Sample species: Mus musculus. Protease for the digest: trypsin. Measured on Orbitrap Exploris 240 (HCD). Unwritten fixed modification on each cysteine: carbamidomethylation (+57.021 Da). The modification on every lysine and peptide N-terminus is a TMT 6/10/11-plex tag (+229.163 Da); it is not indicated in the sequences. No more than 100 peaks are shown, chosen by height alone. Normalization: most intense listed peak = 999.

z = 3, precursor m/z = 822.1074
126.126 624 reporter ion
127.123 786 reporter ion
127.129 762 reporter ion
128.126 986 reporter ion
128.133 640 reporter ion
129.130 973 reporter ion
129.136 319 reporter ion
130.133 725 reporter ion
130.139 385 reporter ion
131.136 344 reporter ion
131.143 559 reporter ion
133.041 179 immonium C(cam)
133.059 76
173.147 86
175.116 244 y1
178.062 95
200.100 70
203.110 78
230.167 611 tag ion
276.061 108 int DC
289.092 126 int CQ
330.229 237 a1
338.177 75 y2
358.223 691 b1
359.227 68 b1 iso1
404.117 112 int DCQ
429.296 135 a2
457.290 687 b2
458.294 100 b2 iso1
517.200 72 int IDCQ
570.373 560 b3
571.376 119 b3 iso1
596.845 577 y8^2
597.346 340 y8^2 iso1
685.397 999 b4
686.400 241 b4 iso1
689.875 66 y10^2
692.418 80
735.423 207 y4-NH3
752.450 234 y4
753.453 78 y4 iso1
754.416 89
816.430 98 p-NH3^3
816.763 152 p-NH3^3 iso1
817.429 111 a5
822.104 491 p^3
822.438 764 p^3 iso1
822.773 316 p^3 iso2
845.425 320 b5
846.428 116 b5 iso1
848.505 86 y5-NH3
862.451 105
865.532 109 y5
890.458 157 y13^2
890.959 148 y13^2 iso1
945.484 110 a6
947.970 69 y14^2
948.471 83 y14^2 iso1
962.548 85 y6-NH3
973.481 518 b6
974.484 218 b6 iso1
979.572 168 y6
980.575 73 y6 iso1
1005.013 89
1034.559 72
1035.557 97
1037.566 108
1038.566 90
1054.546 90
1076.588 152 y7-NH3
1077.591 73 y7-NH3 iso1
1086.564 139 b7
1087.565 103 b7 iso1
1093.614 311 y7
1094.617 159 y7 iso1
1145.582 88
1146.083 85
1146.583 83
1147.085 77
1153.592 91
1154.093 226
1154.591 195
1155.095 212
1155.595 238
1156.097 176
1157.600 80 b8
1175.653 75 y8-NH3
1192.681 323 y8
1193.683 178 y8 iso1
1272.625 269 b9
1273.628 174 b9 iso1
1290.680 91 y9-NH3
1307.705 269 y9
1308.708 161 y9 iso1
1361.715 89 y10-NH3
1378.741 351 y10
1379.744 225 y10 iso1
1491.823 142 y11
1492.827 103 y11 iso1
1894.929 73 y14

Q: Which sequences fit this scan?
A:
  QVIDCQLADVNNLGKYR, confident